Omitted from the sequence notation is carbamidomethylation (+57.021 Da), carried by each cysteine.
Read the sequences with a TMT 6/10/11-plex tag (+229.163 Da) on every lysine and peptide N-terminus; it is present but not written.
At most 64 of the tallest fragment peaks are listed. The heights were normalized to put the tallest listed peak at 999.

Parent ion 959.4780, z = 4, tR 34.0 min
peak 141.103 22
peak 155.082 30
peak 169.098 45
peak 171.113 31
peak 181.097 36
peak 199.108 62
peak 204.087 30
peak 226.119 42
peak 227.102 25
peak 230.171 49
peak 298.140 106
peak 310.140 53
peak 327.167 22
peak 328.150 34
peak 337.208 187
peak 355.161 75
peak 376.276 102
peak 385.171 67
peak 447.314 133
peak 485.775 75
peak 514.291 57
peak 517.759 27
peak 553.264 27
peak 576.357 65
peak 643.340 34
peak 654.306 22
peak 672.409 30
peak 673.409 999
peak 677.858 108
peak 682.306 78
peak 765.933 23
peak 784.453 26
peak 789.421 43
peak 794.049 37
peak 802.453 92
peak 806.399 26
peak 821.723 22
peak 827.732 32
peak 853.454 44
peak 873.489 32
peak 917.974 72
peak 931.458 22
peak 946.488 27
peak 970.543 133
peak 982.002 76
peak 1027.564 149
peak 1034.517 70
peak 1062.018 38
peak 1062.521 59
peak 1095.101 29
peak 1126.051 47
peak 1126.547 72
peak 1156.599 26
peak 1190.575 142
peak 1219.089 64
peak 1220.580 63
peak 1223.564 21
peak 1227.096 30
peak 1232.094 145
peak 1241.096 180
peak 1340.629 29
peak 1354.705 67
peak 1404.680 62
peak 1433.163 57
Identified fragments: y1 +K 376.276, y2 +A 447.314, y3 +E 576.357, y4 +P 673.409, y4(2+) 337.208, y5 +E 802.453, y6 +A 873.489, y7 +P 970.543, y7(2+) 485.775, y8 +G 1027.564, y9 +E 1156.599, y11 +PT 1354.705, y11(2+) 677.858, b3 +FHE 643.340, b4 +Y 806.399, b6 +LD 1034.517, b6(2+) 517.759, b8 +AD 1220.580, b9(2+) +K 789.421, b10(2+) +Q 853.454, b11(2+) +E 917.974, b12(2+) +G 946.488, b13(2+) +A 982.002, b14(2+) +C 1062.018, b15(2+) +Q 1126.051, b16(2+) +E 1190.575, b16(3+) 794.049, b17(2+) +T 1241.096, b17(3+) 827.732, b21(2+) 1433.163, b17-H2O(2+) 1232.094, int. PA-CO 141.103, int. GP 155.082, int. PA 169.098, int. TP-CO 171.113, int. TP-H2O 181.097, int. TP 199.108, int. GPA 226.119, int. EP 227.102, int. PAE 298.140, int. ETP-H2O 310.140, int. ETP 328.150, int. EGPA 355.161, int. PTEG 385.171, int. PTEGPA 553.264, intact tag 230.171, b14(2+)+i 1062.521, b15(2+)+i 1126.547
Ranked matches:
  FHEYLDADKQEGACQETPTEGPAEPEAK (confidence 99%)
PTMs: only the fixed ones
Formula: C158[13C]12H259N38[15N]3O57S
Calculated mass: 3833.8663 Da
Precursor mass error: +4.3 ppm
Matched intensity: 88%
Bonds covered: 22 of 27
Protein: tRNA-dihydrouridine(47) synthase [NAD(P)(+)]-like (Dus3l, Q3KRC5)
Residues: 40-67
Measured neutral mass: 3833.883 Da

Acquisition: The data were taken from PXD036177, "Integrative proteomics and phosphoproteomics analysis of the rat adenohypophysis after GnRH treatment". Sample: Rattus norvegicus. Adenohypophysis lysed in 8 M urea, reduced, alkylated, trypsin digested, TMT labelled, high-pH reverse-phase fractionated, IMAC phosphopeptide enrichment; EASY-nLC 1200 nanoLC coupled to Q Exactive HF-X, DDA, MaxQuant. Experimental condition: material: adenohypophysis; multiplexed conditions: negative control and GnRH (gonadorelin) treated. The proteins were cleaved with trypsin. The fragments were produced by HCD.